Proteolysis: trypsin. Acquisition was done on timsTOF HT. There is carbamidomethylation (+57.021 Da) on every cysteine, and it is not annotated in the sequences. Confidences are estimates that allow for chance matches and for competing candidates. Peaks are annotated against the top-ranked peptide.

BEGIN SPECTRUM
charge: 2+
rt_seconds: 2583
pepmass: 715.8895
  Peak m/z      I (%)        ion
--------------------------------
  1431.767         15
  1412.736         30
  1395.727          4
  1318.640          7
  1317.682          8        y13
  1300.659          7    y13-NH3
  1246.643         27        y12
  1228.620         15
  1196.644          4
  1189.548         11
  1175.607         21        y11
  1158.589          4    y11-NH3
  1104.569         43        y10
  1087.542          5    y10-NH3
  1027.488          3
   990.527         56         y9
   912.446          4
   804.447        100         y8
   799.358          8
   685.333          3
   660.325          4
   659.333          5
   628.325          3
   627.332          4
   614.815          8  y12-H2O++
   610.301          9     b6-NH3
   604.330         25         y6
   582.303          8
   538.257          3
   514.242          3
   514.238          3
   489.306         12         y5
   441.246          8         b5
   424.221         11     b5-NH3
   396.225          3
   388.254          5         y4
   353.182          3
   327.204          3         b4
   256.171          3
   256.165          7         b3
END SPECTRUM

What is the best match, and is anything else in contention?
1. IAAANWSIDTGALK 0.99

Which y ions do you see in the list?
y4, y5, y6, y8, y9, y10, y11, y12 and y13.

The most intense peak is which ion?
The peak at m/z 804.447 belongs to y8, i.e. the last 8 residues (SIDTGALK), charge 1+.